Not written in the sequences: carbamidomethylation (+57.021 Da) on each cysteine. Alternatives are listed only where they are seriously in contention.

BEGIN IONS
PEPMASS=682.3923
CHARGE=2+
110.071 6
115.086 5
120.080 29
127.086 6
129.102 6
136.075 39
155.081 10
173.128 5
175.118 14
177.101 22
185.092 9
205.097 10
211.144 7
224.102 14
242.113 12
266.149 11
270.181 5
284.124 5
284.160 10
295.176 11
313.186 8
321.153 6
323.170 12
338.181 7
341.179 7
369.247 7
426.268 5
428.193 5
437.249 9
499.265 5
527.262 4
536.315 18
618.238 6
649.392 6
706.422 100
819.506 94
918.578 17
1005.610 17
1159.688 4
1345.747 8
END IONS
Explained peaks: no assignments
Best hit: no reliable match
Precursor neutral mass: 1362.770 Da

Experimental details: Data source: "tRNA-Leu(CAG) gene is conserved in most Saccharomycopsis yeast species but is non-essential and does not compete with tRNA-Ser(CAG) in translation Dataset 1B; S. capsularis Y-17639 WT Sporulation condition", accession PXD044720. The sample was prepared from Saccharomycopsis capsularis. The sample: strain: Y-17639; genotype: wild type; material: cells; medium: YM agar; time: 24 days; condition: sporulation. Proteins were digested with trypsin. The instrument was Q Exactive. Fragments with a clear isotope pattern were recalculated as singly charged ions.